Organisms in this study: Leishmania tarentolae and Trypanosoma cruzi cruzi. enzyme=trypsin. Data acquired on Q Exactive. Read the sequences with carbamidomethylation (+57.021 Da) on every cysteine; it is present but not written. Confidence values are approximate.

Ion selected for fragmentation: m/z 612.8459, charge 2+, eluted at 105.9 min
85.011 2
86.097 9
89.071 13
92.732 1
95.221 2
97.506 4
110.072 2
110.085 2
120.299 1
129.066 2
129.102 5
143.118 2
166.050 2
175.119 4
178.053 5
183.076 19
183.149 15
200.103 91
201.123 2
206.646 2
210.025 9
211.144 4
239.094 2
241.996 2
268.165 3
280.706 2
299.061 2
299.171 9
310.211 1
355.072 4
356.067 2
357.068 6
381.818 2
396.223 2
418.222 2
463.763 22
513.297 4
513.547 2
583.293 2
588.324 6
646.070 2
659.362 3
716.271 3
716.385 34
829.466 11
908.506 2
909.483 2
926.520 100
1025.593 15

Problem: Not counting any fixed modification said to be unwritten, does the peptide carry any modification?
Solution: No modifications to list.

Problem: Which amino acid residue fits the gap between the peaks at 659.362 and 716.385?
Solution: Observed 57.023, residue mass 57.021, matched to glycine (G).

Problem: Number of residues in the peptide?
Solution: Residues: 12.

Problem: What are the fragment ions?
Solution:
175.119  y1
418.222  y3
588.324  y5
659.362  y6
716.385  y7
829.466  y8
926.520  y9
463.763  y9^2+
1025.593  y10
513.297  y10^2+
200.103  b2
299.171  b3
396.223  b4
183.076  b2-NH3
129.066  internal GA
183.149  internal PI-CO
211.144  internal PI
268.165  internal PIG
310.211  internal VPI
86.097  imm L/I

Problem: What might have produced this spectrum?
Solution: AQVPIGAGLGWR
Match confidence: high

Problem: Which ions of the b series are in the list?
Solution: b2, b3 and b4.

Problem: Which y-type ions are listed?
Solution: y1, y3, y5, y6, y7, y8, y9 and y10.

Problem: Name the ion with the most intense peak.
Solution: mz=926.520; ion=y9; description=the last 9 residues (PIGAGLGWR), charge 1+